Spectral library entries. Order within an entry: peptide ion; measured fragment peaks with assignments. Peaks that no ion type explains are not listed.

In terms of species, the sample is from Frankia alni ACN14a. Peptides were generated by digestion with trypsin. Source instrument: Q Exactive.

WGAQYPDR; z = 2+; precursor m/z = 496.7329
70.066;8 <imm. P>
84.045;5 <imm. Q-NH3>
101.071;12 <imm. Q>
112.087;3 <imm. R-NH3>
129.066;2 <internal GA>
136.076;7 <imm. Y>
158.093;1 <y1-NH3>
159.092;100 <imm. W>
175.119;55 <y1>
200.105;6 <internal AQ>
213.087;2 <internal PD>
244.108;23 <b2>
257.125;4 <internal GAQ>
273.120;3 <y2-NH3>
290.146;4 <y2>
315.145;12 <b3>
330.660;3 <y5-H2O++>
370.171;11 <y3-NH3>
387.199;42 <y3>
426.178;10 <b4-NH3>
443.204;2 <b4>
488.219;18 <precursor-NH3++>
533.239;4 <y4-NH3>
550.263;37 <y4>
660.307;3 <y5-H2O>
661.297;10 <y5-NH3>
678.321;21 <y5>
749.357;26 <y6>
789.354;2 <y7-NH3>
806.380;66 <y7>
Estimated probability: 0.99

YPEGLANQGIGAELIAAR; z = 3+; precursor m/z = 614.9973
136.076;26 <imm. Y>
158.092;7 <y1-NH3>
175.119;47 <y1>
246.156;9 <y2>
258.108;9 <internal GAE>
284.124;4 <internal PEG>
300.165;6 <y3-NH3>
317.194;25 <y3>
371.193;6 <internal EGLA>
397.208;5 <internal PEGL>
430.279;32 <y4>
468.247;5 <internal PEGLA>
532.275;5 <a5>
543.362;30 <y5>
560.271;15 <b5>
603.318;6 <a6>
631.309;12 <b6>
672.406;23 <y6>
743.443;22 <y7>
745.347;8 <b7>
800.464;100 <y8>
873.411;4 <b8>
913.555;4 <y9>
930.431;24 <b9>
970.573;9 <y10>
1100.546;4 <b11>
Estimated probability: 0.98

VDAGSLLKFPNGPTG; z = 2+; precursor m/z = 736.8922
120.081;12 <imm. F>
127.087;5 <internal GP-CO>
155.081;9 <internal GP>
159.077;19 <y2-H2O>
171.113;9 <internal PT-CO>
177.087;9 <y2>
187.071;11 <internal DA>
187.108;29 <a2>
198.088;5 <internal AGS-H2O>
199.108;14 <internal PT>
201.123;7 <internal SL>
212.103;8 <internal PN>
215.103;92 <b2>
216.099;12 <internal AGS>
242.187;7 <internal LK>
244.093;16 <internal DAG>
256.129;18 <y3-H2O>
258.145;8 <a3>
269.125;6 <internal PNG>
274.140;51 <y3>
286.139;17 <b3>
313.152;13 <y4-H2O>
325.150;5 <b4-H2O>
329.182;9 <internal AGSL>
331.123;11 <internal DAGS>
331.161;23 <y4>
343.163;11 <b4>
371.229;7 <internal GSLL>
412.181;13 <b5-H2O>
430.193;7 <b5>
524.247;13 <y6-H2O>
525.228;26 <y6-NH3>
542.257;100 <y6>
638.350;6 <b7-H2O>
656.358;8 <b7>
671.315;6 <y7-H2O>
672.299;14 <y7-NH3>
689.326;58 <y7>
799.413;6 <y8-H2O>
800.395;12 <y8-NH3>
817.420;49 <y8>
912.496;6 <y9-H2O>
930.503;54 <y9>
1026.557;5 <y10-NH3>
1043.588;21 <y10>
1130.630;9 <y11>
1142.621;5 <b11>
1187.638;12 <y12>
1199.641;5 <b12>
1258.687;7 <y13>
Estimated probability: 0.99

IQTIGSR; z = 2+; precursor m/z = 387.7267
60.045;2 <imm. S>
74.061;1 <imm. T>
84.045;3 <imm. Q-NH3>
86.097;100 <imm. L/I>
112.087;3 <imm. R-NH3>
158.092;5 <y1-NH3>
175.119;40 <y1>
214.156;1 <a2>
216.631;1 <y4++>
225.123;7 <b2-NH3>
242.150;11 <b2>
302.146;4 <y3-NH3>
319.172;8 <y3>
322.179;9 <y6-H2O++>
432.258;8 <y4>
533.304;42 <y5>
643.350;3 <y6-H2O>
644.339;5 <y6-NH3>
661.361;6 <y6>
Estimated probability: 0.99

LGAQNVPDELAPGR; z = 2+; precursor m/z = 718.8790
101.071;4 <imm. Q>
129.066;2 <internal GA>
143.118;1 <a2>
171.113;7 <b2>
175.119;8 <y1>
186.124;2 <internal NV-CO>
197.128;1 <internal VP>
200.103;5 <internal AQ>
214.119;2 <internal NV>
242.150;4 <b3>
243.109;4 <internal QN>
257.123;3 <internal GAQ>
312.166;3 <y3-NH3>
314.146;3 <internal AQN>
329.193;18 <y3>
342.129;2 <internal PDE>
342.177;3 <internal QNV>
370.209;4 <b4>
400.231;7 <y4>
413.214;1 <internal AQNV>
427.724;2 <y8++>
439.231;3 <internal QNVP>
467.225;7 <b5-NH3>
484.251;4 <b5>
513.314;5 <y5>
526.252;2 <internal PDELA>
555.329;3 <a6>
565.307;1 <b6-H2O>
566.293;6 <b6-NH3>
583.321;6 <b6>
589.303;2 <y11-H2O++>
642.358;14 <y6>
757.382;3 <y7>
836.426;1 <y8-H2O>
854.437;100 <y8>
953.505;10 <y9>
1050.529;1 <y10-NH3>
1067.548;14 <y10>
1195.610;1 <y11>
Estimated probability: 0.99